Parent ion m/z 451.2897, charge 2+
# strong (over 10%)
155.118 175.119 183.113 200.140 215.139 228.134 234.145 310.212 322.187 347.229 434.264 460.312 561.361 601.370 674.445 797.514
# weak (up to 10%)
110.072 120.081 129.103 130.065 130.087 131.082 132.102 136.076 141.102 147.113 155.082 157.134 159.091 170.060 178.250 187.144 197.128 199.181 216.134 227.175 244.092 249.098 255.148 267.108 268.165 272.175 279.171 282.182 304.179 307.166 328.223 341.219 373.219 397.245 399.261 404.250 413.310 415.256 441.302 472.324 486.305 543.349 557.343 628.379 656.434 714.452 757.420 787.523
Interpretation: NLLTLLSK [0.99]
Share of listed intensity explained: 60%
Backbone bonds with an ion: 7 of 7
Residues the ladder does not order: none
What each peak is: {"129.10": "y(1)-H2O", "130.09": "y(1)-NH3", "147.11": "y(1)", "187.14": "LT-CO internal", "197.13": "LT-H2O internal", "199.18": "LL-CO internal", "200.14": "a(2)", "215.14": "LT internal", "216.13": "y(2)-H2O", "227.18": "LL internal", "228.13": "b(2)", "234.15": "y(2)", "310.21": "LLT-H2O internal", "328.22": "LLT internal", "341.22": "b(3)", "347.23": "y(3)", "415.26": "TLLS internal", "460.31": "y(4)", "543.35": "y(5)-H2O", "561.36": "y(5)", "656.43": "y(6)-H2O", "674.45": "y(6)", "787.52": "y(7)"}

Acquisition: Origin (species): Moorella thermoacetica ATCC 39073. The sample: strain: ATCC 39073. Proteins were proteolysed with trypsin. Data were collected with HCD fragmentation on Orbitrap Fusion Lumos.